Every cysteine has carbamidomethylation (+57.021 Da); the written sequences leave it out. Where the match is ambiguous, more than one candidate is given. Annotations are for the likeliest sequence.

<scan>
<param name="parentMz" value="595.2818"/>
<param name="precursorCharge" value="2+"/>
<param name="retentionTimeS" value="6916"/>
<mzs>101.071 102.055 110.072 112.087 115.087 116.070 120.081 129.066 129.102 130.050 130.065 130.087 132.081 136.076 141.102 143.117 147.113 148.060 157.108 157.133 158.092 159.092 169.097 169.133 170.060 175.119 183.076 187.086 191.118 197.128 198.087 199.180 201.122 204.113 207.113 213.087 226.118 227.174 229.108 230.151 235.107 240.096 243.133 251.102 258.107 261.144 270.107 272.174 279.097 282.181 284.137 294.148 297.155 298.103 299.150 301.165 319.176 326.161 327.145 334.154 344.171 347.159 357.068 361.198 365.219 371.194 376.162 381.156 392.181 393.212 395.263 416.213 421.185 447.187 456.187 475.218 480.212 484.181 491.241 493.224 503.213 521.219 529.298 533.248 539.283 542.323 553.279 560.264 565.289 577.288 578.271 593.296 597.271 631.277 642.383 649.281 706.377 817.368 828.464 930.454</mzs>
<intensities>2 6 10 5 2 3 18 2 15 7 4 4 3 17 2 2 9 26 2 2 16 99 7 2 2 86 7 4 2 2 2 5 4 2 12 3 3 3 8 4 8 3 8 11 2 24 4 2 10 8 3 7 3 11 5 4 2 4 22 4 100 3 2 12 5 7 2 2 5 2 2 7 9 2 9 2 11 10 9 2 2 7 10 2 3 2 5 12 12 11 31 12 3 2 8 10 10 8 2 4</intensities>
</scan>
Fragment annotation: 147.113 = y1, 294.148 = y2, 480.212 = y4, 593.296 = y5, 297.155 = y5^2+, 706.377 = y6, 183.076 = b2, 298.103 = b3, 484.181 = b4, 597.271 = b5, 129.102 = y1-H2O, 130.087 = y1-NH3, 230.151 = y2-CH4SO, 416.213 = y4-CH4SO, 529.298 = y5-CH4SO, 642.383 = y6-CH4SO, 828.464 = y7-CH4SO, 270.107 = a3, 456.187 = a4, 447.187 = internal LGEM(ox), 102.055 = immonium E, 159.092 = immonium W
Candidates:
#1 (fo)-GPDWILGEM(ox)K (75%)

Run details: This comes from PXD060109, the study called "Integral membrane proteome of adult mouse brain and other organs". This one is from Mus musculus. Conditions of this sample: genotype: wild type; material: heart; extract: integral membrane fraction (carbonate-extracted); time: adult. The protease here was trypsin.